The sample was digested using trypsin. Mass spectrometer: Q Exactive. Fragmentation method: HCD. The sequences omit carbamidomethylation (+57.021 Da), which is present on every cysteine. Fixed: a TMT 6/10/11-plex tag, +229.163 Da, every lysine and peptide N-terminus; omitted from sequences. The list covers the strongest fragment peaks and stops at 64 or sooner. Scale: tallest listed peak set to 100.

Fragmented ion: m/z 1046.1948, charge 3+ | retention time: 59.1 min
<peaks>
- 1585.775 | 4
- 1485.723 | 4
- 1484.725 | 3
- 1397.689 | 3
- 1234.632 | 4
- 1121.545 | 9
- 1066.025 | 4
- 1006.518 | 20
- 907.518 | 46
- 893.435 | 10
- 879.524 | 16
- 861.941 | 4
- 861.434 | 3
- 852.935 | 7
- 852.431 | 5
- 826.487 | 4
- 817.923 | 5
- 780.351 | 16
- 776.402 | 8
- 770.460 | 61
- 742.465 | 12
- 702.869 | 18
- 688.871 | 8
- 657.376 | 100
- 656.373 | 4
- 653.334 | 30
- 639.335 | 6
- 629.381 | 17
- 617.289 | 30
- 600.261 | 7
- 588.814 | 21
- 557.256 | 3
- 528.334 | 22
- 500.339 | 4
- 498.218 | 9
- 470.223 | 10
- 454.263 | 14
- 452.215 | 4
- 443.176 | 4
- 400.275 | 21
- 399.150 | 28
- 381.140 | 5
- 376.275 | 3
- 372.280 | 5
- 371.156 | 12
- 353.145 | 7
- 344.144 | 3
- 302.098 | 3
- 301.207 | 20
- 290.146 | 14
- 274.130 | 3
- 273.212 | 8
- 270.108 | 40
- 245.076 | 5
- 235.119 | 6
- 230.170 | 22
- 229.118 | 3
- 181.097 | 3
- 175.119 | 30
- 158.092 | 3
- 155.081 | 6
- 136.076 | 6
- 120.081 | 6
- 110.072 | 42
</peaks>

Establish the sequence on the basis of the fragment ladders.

The neutral mass of the precursor (m/z 1046.1948, 3+) is 3135.563 Da.

Starting from water plus a proton (19.018), the y series reads from the C-terminus:
y1 175.119: +156.101 = R
y2 290.146: +115.027 = D
y(n) 617.289: +327.143 = a gap, left open
y(n) 780.351: +163.062 = Y
y(n) 893.435: +113.084 = L/I
y(n) 1006.518: +113.083 = L/I
y(n) 1121.545: +115.027 = D
y(n) 1234.632: +113.087 = L/I
y(n) 1397.689: +163.057 = Y
y(n) 1484.725: +87.036 = S
y(n) 1585.775: +101.050 = T
From the final y ion to the whole peptide (MH+): 1550.79 = a gap, left open

b ladder, read from the N-terminal end, beginning with a proton (1.007):
b1 301.207: +300.200 = A with the terminal +229.16
b2 400.275: +99.068 = V
b3 528.334: +128.059 = Q
b4 657.376: +129.042 = E
b5 770.460: +113.084 = L/I
b6 907.518: +137.058 = H

Given the precursor mass, the b ion at 907.518 and the y ion at 1585.775 break bonds that are 644.28 apart: a gap, left open

Sequence with mass gaps: AVQELH[644.28]TSYLDLLY[327.143]DR. Each L may be isoleucine.

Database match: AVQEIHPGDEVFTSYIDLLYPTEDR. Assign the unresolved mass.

- PGDEVF: calculated 644.281, observed 644.28
- PTE: calculated 327.143, observed 327.143
Peptide mass: 3135.560 Da (calculated).

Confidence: confident, 99%
Interpreted peaks: 110.07 H immonium, 120.08 F immonium, 136.08 Y immonium, 155.08 internal PG, 158.09 y1-NH3, 175.12 y1, 229.12 internal EV, 230.17 intact tag, 235.12 internal HP, 245.08 internal DE, 270.11 internal PGD, 273.21 a1, 290.15 y2, 301.21 b1, 302.10 internal GDE, 344.14 internal DEV, 372.28 a2, 399.15 internal PGDE, 400.28 b2, 443.18 internal PTED, 454.26 b6++, 498.22 internal PGDEV, 500.34 a3, 528.33 b3, 588.81 b9++, 600.26 y5-NH3, 617.29 y5, 629.38 a4, 653.33 b10++, 657.38 b4, 702.87 b11++, 742.47 a5, 770.46 b5, 776.40 b12++, 780.35 y6, 817.92 b13-H2O++, 861.43 b14-H2O++, 861.94 b14-H2O++ M+1, 879.52 a6, 893.44 y7, 907.52 b6, 1006.52 y8, 1066.03 b17++, 1121.55 y9, 1234.63 y10, 1397.69 y11, 1484.73 y12, 1485.72 y12 M+1, 1585.78 y13